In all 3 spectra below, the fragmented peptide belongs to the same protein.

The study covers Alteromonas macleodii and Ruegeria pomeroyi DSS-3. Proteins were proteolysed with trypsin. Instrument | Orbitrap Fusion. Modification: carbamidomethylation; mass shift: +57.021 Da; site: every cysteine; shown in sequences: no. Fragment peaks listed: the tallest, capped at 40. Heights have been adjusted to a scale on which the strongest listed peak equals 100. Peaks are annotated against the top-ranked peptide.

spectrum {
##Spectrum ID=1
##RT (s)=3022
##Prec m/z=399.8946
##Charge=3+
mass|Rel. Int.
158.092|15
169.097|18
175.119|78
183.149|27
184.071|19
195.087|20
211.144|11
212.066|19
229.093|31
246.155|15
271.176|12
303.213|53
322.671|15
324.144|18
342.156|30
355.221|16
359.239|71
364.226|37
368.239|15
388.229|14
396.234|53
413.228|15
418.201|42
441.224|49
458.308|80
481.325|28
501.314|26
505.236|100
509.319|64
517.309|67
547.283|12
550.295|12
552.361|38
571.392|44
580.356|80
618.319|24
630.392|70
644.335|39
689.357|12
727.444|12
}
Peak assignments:
| m/z | ion |
|---|---|
| 505.236 | y5 |
| 580.356 | b6 |
| 175.119 | y1 |
| 509.319 | b5 |
| 396.234 | b4 |
| 418.201 | y4 |
| 552.361 | a6 |
| 481.325 | a5 |
| 618.319 | y6 |
| 158.092 | y1-NH3 |
| 368.239 | a4 |
| 246.155 | b5-H2O++ |
| 689.357 | y7 |
Sequence: RAPALALSGGER - very strong
Likely also present: HGFVLPEDKR/3 at m/z 399.88, with b2 195.087, y2 303.213, b3 342.156, b4 441.224, y4 547.283, y5 644.335

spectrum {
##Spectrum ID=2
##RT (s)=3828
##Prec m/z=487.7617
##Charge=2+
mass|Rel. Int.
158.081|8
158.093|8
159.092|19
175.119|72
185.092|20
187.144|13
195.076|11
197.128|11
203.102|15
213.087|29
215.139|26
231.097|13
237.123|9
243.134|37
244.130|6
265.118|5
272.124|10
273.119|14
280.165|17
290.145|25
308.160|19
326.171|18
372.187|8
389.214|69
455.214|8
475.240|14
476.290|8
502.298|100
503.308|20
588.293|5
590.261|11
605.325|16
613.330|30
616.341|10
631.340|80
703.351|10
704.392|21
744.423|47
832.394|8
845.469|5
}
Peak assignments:
| m/z | ion |
|---|---|
| 502.298 | y4 |
| 631.340 | y5 |
| 175.119 | y1 |
| 389.214 | y3 |
| 744.423 | y6 |
| 243.134 | int(LE) |
| 613.330 | y5-H2O |
| 213.087 | b2-H2O |
| 215.139 | int(TL) |
| 290.145 | y2 |
| 326.171 | b3-H2O |
| 203.102 | a2 |
| 273.119 | y2-NH3 |
| 231.097 | b2 |
| 187.144 | int(TL-CO) |
| 197.128 | int(TL-H2O) |
| 372.187 | y3-NH3 |
| 455.214 | b4-H2O |
| 158.093 | y1-NH3 |
| 845.469 | y7 |
Sequence: ETLEIVDR - very strong
Likely also present: AAELDWNR/2 at m/z 487.74, with b3 272.124, y3 475.240, y5 703.351, y6 832.394

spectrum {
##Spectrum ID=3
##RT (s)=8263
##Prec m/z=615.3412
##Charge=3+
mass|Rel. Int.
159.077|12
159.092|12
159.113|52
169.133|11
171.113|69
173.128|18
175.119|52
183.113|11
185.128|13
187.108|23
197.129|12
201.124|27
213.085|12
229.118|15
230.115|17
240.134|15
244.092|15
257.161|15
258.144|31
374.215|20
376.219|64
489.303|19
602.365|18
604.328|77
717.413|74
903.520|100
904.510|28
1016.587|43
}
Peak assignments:
| m/z | ion |
|---|---|
| 903.520 | y8 |
| 604.328 | y5 |
| 717.413 | y6 |
| 171.113 | b2 |
| 376.219 | y3 |
| 159.113 | int(SV-CO) |
| 258.144 | b3 |
| 201.124 | int(LS) |
| 187.108 | int(SV) |
| 489.303 | y4 |
| 173.128 | int(LS-CO) |
| 230.115 | int(TQ) |
| 257.161 | y2-H2O |
| 240.134 | b3-H2O |
| 229.118 | int(VE) |
| 183.113 | int(LS-H2O) |
Sequence: GLSVEDNILSVLDITQK - strong

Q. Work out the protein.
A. Lipopolysaccharide export system ATP-binding protein LptB (SPO0079, Q5LWN2, Ruegeria pomeroyi).

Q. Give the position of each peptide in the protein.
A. GLSVEDNILSVLDITQK (103-119), RAPALALSGGER (142-153), ETLEIVDR (209-216).

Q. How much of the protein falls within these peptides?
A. Coverage = 37/252 residues = 15%.